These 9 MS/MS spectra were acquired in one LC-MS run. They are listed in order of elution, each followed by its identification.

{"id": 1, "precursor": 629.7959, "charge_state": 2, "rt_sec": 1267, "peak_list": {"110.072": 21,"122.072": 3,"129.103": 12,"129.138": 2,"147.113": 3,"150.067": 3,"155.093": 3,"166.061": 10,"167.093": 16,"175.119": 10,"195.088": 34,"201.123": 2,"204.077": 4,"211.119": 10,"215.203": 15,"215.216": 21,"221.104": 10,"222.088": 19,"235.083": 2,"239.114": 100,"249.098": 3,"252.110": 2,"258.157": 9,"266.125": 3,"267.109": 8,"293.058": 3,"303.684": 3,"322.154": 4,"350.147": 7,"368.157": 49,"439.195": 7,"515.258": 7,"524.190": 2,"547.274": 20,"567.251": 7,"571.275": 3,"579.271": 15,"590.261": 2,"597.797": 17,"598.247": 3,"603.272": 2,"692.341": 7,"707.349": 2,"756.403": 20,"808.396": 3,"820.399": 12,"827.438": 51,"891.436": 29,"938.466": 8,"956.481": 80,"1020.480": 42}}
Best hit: THEAQIQEM(+15.99)R
Certainty: 99%
PTMs: oxidation on M9 | Precursor mass error: +0.0 ppm | Intensity explained: 75% | Source protein: Myosin-9 (MYH9, P35579) | Order taken from the database: I6-Q7
Labelled peaks:
m/z 239.11: b2
m/z 956.48: y8-64
m/z 827.44: y7-64
m/z 368.16: b3
m/z 1020.48: y8
m/z 891.44: y7
m/z 110.07: imm H
m/z 547.27: y9-64^2+
m/z 756.40: y6-64
m/z 597.80: precursor-64^2+
m/z 579.27: y9^2+
m/z 820.40: y6
m/z 221.10: b2-18
m/z 175.12: y1
m/z 211.12: a2
m/z 258.16: y2-64
m/z 267.11: int. HE
m/z 439.20: b4
m/z 515.26: y4-64
m/z 567.25: b5
m/z 350.15: b3-18
m/z 692.34: y5
m/z 322.15: y2
m/z 808.40: b7
m/z 249.10: int. HE-18

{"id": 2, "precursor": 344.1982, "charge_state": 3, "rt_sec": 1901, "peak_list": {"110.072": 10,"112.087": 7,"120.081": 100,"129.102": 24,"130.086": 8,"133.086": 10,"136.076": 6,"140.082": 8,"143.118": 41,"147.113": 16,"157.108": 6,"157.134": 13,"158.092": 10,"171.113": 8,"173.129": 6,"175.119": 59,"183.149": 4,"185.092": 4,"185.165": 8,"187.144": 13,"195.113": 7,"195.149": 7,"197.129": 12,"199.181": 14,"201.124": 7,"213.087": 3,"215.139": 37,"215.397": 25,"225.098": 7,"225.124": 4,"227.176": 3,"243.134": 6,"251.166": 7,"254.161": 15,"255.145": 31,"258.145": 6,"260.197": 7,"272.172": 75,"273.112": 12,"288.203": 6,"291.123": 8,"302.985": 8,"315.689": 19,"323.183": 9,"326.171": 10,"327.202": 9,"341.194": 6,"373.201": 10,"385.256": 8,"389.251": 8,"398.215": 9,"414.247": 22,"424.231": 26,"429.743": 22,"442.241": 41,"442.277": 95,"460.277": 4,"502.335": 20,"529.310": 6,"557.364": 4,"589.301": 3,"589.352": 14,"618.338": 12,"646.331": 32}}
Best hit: RPSTFGIPR
Certainty: 99%
PTMs: none | Precursor mass error: +0.8 ppm | Intensity explained: 59% | Source protein: General transcription factor II-I (GTF2I, P78347) | Order taken from the database: R1-P2
Labelled peaks:
m/z 120.08: imm F
m/z 442.28: y4
m/z 272.17: y2
m/z 175.12: y1
m/z 442.24: b4
m/z 143.12: int. GI-28
m/z 646.33: b6
m/z 255.15: y2-17
m/z 424.23: b4-18
m/z 414.25: a4
m/z 254.16: b2
m/z 589.35: y5
m/z 618.34: a6
m/z 158.09: y1-17
m/z 323.18: b3-18
m/z 171.11: int. GI
m/z 385.26: y3
m/z 112.09: imm R-17
m/z 157.11: y1-18
m/z 341.19: b3
m/z 185.09: int. PS

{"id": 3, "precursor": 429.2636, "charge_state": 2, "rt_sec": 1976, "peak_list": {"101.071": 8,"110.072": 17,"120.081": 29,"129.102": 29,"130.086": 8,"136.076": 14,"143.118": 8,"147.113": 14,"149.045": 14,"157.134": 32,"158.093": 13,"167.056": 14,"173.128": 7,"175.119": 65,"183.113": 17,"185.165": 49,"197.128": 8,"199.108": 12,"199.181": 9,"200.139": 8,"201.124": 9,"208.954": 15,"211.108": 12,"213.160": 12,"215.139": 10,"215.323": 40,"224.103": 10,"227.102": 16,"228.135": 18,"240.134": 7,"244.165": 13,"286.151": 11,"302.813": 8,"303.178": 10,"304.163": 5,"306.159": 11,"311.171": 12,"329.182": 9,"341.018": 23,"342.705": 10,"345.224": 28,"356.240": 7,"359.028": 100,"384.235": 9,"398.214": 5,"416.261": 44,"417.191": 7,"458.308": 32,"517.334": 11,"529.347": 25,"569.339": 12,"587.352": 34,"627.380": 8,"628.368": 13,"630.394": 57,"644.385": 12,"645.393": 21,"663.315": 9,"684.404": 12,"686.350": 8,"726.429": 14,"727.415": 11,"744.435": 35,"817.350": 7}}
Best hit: LNTLLQR
Certainty: 90%
PTMs: none | Precursor mass error: -0.5 ppm | Intensity explained: 30% | Order taken from the database: none
Labelled peaks:
m/z 175.12: y1
m/z 630.39: y5
m/z 416.26: y3
m/z 744.44: y6
m/z 529.35: y4
m/z 228.14: b2
m/z 726.43: y6-18
m/z 158.09: y1-17
m/z 211.11: b2-17
m/z 311.17: b3-18
m/z 286.15: y2-17
m/z 727.42: y6-17
m/z 303.18: y2
m/z 329.18: b3
m/z 101.07: imm Q
m/z 200.14: a2

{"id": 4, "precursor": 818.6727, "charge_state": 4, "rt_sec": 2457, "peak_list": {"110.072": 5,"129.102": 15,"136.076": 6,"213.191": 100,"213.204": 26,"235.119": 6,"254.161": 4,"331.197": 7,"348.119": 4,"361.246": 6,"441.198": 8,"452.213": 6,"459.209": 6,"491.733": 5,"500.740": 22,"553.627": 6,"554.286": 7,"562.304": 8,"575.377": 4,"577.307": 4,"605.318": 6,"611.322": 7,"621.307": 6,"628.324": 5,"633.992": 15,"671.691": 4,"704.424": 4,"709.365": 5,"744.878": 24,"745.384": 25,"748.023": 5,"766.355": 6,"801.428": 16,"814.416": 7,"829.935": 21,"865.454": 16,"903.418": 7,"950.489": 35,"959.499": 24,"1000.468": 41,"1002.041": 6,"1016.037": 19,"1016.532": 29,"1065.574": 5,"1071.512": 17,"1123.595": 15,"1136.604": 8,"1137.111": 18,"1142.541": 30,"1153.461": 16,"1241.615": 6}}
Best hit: RPGNEERELPPAAAIGATSLVAAPHSSSSSPSK
Certainty: 90%
PTMs: none | Precursor mass error: +0.7 ppm | Intensity explained: 63% | Source protein: GTPase-activating protein and VPS9 domain-containing protein 1 (GAPVD1, Q14C86) | Order taken from the database: R1-P2, G3-A13, T18-S19, P31-K33
Labelled peaks:
m/z 1000.47: y10
m/z 950.49: b19-18^2+
m/z 1142.54: y12
m/z 1016.53: b20^2+ isotope
m/z 745.38: b14^2+ isotope
m/z 959.50: b19^2+
m/z 744.88: b14^2+
m/z 500.74: y10^2+
m/z 829.94: b16^2+
m/z 1016.04: b20^2+
m/z 1137.11: b23^2+ isotope
m/z 1071.51: y11
m/z 801.43: b15^2+
m/z 865.45: b17^2+
m/z 129.10: y1-18
m/z 1136.60: b23^2+
m/z 331.20: y3
m/z 814.42: precursor-17^4+
m/z 903.42: y9
m/z 452.21: y9^2+
m/z 766.36: y8
m/z 553.63: b16^3+
m/z 1241.62: y13
m/z 621.31: y13^2+
m/z 235.12: int. PH
m/z 110.07: imm H
m/z 709.37: b13^2+
m/z 1065.57: b21^2+
m/z 491.73: y10-18^2+
m/z 577.31: b17^3+
m/z 254.16: b2

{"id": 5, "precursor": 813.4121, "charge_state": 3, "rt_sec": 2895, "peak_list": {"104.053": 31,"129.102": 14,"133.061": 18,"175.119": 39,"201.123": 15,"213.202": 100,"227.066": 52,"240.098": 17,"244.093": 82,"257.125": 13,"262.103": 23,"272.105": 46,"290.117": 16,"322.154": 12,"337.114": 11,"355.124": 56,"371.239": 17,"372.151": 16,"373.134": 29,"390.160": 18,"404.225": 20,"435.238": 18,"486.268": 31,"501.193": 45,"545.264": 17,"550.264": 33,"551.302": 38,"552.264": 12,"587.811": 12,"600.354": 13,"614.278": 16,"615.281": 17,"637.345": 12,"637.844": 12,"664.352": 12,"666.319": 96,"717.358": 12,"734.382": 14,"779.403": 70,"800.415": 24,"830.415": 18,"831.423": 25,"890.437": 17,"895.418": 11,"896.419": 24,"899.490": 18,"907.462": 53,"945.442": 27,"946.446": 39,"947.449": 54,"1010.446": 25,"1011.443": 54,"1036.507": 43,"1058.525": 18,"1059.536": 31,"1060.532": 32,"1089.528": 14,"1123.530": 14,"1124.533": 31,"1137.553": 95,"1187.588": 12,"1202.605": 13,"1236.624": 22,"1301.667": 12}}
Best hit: ASMIDKAKEDIVTEQIDFSAAR
Certainty: 99%
PTMs: none | Precursor mass error: -0.6 ppm | Intensity explained: 34% | Source protein: PALM2-AKAP2 fusion protein (PALM2AKAP2, Q9Y2D5) | Order taken from the database: A1-M3, I4-A7, K8-D10, D17-F18, S19-A21
Labelled peaks:
m/z 666.32: y6
m/z 1137.55: y10
m/z 779.40: y7
m/z 907.46: y8
m/z 272.11: b3-18
m/z 1036.51: y9
m/z 175.12: y1
m/z 104.05: imm M
m/z 1236.62: y11
m/z 404.23: y4
m/z 830.42: b15^2+
m/z 890.44: y8-17
m/z 545.26: b10^2+
m/z 290.12: b3
m/z 1089.53: b10
m/z 1202.61: b11
m/z 717.36: b7
m/z 1301.67: b12

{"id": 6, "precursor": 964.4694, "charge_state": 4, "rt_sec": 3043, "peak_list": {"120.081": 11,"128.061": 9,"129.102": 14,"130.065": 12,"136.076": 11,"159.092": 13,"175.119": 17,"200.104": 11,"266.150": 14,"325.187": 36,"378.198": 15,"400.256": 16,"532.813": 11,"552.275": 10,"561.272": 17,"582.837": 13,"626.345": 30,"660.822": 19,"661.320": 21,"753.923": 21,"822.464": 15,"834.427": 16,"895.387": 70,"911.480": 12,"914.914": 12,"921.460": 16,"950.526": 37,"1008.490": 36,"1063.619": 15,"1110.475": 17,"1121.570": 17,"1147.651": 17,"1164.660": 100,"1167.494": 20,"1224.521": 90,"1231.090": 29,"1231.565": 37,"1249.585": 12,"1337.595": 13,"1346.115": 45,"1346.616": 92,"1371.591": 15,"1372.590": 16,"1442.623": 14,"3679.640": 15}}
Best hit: KSLAPEPVQITPPAPSAQQSWAQAFGGSQGNSNSSSSR
Certainty: 90%
PTMs: none | Precursor mass error: -3.5 ppm | Intensity explained: 68% | Source protein: Bridge-like lipid transfer protein family member 3A (BLTP3A, Q6BDS2) | Order taken from the database: K1-A4, P5-E6, P7-V8, P12-Q23, S28-Q29, G30-S37
Labelled peaks:
m/z 1164.66: b11
m/z 1346.62: y27^2+ isotope
m/z 1224.52: y13
m/z 895.39: y9
m/z 1346.12: y27^2+
m/z 950.53: b9
m/z 325.19: int. PVQ
m/z 626.35: b6
m/z 1167.49: y12
m/z 1147.65: b11-17
m/z 175.12: y1
m/z 1110.48: y11
m/z 1372.59: y14 isotope
m/z 400.26: b4
m/z 822.46: b8
m/z 1063.62: b10
m/z 1371.59: y14
m/z 266.15: int. PPA
m/z 1442.62: y15
m/z 582.84: b11^2+
m/z 159.09: imm W
m/z 1337.60: y27-17^2+
m/z 200.10: int. AQ
m/z 120.08: imm F
m/z 552.28: int. PAPSAQ

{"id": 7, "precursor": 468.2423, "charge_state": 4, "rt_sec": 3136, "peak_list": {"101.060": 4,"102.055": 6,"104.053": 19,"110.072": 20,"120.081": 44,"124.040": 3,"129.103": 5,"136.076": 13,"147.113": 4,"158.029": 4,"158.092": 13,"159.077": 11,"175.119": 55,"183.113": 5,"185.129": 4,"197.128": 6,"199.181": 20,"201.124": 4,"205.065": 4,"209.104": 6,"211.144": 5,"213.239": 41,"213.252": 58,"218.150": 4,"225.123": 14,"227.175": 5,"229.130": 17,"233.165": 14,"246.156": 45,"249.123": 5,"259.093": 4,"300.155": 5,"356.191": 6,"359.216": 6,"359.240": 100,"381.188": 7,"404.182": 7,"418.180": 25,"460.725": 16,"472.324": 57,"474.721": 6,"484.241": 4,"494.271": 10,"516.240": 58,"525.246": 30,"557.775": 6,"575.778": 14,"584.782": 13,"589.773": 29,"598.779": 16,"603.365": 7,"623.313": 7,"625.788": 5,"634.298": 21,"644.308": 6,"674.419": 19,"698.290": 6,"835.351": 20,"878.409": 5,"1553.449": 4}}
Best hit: GM(+15.99)LHQDHITFAMLLAR
Certainty: 99%
PTMs: oxidation on M2 | Precursor mass error: +0.6 ppm | Intensity explained: 64% | Source protein: Cytoplasmic dynein 1 heavy chain 1 (DYNC1H1, Q14204) | Order taken from the database: G1-M2, L3-D6
Labelled peaks:
m/z 359.24: y3
m/z 516.24: b9-18^2+
m/z 472.32: y4
m/z 175.12: y1
m/z 246.16: y2
m/z 120.08: imm F
m/z 525.25: b9^2+
m/z 589.77: b10-18^2+
m/z 418.18: b7^2+
m/z 634.30: b11^2+
m/z 835.35: b7
m/z 199.18: int. LL-28
m/z 110.07: imm H
m/z 104.05: imm M
m/z 229.13: y2-17
m/z 598.78: b10^2+
m/z 158.09: y1-17
m/z 603.37: y5
m/z 698.29: b6
m/z 474.72: b8^2+
m/z 249.12: int. TF
m/z 227.18: int. LL
m/z 625.79: b11-17^2+
m/z 185.13: int. LA
m/z 205.07: b2

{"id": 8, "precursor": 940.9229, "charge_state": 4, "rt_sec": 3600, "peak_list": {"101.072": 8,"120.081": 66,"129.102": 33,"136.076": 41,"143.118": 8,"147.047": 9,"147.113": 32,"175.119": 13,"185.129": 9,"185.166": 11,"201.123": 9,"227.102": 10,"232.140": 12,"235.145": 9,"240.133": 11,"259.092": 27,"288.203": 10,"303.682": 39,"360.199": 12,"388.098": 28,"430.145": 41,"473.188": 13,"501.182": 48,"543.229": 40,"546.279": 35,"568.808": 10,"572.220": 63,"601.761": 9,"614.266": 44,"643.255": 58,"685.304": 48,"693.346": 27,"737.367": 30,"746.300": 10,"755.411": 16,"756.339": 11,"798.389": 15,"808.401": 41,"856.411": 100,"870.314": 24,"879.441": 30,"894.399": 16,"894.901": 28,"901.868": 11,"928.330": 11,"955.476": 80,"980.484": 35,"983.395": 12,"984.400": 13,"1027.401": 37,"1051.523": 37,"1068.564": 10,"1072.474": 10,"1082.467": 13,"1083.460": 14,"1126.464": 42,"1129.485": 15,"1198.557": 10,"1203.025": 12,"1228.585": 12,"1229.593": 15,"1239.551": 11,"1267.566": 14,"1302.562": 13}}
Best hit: AEGKEGEEATAEAEEKQPEEDFQC(+57.02)IVYFWQGR
Certainty: 90%
PTMs: carbamidomethylation on C24 | Precursor mass error: -0.3 ppm | Intensity explained: 36% | Source protein: Protein flightless-1 homolog (FLII, Q13045) | Order taken from the database: A1-E12, A13-Q17, P18-D21
Labelled peaks:
m/z 856.41: y6
m/z 955.48: y7
m/z 120.08: imm F
m/z 136.08: imm Y
m/z 1051.52: y8-17
m/z 546.28: y4
m/z 894.90: b17^2+ isotope
m/z 693.35: y5
m/z 894.40: b17^2+
m/z 1129.49: b21^2+
m/z 1229.59: y9 isotope
m/z 175.12: y1
m/z 1203.03: b22^2+
m/z 232.14: y2
m/z 1228.59: y9
m/z 360.20: y3
m/z 1068.56: y8
m/z 1072.47: b28^3+
m/z 746.30: int. PEEDFQ
m/z 601.76: b12^2+
m/z 101.07: imm Q

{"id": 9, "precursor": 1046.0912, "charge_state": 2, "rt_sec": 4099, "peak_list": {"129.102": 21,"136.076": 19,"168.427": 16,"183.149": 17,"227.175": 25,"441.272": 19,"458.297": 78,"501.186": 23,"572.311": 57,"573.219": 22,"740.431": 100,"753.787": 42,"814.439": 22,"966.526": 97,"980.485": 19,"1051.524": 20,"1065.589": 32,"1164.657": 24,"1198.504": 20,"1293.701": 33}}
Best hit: ILIMDVIEVVPEPGQPLTK
Certainty: 90%
PTMs: none | Precursor mass error: -0.9 ppm | Intensity explained: 61% | Source protein: Cleavage and polyadenylation specificity factor subunit 1 (CPSF1, Q10570) | Order taken from the database: I3-I7, P11-E12, P13-Q15, P16-K19
Labelled peaks:
m/z 740.43: y7
m/z 966.53: y9
m/z 458.30: y4
m/z 1293.70: y12
m/z 1065.59: y10
m/z 227.18: b2
m/z 1164.66: y11
m/z 129.10: y1-18
m/z 441.27: y4-17

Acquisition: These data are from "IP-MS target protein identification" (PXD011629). The sample: material: SDS-PAGE gel band of immunoprecipitate; treatment: immunoprecipitation with monoclonal antibody; extract: antibody pull-down, in-gel digest. The peptides result from digestion with trypsin. Dissociation method: HCD.